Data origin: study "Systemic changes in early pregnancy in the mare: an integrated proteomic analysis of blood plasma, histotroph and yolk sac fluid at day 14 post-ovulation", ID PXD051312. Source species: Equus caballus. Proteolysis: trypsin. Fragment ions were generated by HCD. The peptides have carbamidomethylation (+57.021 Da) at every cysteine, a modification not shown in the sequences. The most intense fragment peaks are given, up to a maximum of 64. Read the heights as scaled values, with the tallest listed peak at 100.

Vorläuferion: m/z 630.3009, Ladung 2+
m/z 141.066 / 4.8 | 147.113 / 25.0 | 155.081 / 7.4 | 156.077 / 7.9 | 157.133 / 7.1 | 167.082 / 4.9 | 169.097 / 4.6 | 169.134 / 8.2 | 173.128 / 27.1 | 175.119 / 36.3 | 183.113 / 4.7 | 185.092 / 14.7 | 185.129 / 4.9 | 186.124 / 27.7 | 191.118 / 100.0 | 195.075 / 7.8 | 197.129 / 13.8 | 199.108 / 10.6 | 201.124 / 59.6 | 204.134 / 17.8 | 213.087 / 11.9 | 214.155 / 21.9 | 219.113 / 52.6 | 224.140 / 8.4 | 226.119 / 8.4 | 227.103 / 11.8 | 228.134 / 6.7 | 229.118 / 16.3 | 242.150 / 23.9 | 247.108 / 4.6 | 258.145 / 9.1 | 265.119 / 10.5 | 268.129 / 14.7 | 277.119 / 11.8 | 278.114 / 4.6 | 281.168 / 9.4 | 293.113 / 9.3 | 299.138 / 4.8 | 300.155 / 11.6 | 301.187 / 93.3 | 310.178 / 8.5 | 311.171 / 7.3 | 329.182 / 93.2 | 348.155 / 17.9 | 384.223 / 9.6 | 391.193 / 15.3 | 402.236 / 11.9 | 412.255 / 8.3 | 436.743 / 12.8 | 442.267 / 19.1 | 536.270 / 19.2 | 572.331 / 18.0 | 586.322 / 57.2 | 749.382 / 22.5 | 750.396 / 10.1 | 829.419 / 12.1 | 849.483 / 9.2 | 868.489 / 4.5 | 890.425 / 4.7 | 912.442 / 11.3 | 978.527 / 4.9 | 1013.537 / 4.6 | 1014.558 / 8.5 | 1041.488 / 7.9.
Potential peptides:
  AFEYYPSTPGK, probability 99%
Precursor mass error: +0.2 ppm; Matched intensity: 40%; Taxon: Equus caballus; Neutral mass: 1258.587 Da; Order not shown by the fragments: A1-F2, P6-S7
Fragment assignments: y1 (147.113), y2 (204.134), y3 (301.187), y4 (402.236), y6 (586.322), y7 (749.382), y8 (912.442), y9 (1041.488), b2 (219.113), b3 (348.155), y2-H2O (186.124), y4-H2O (384.223), a2 (191.118)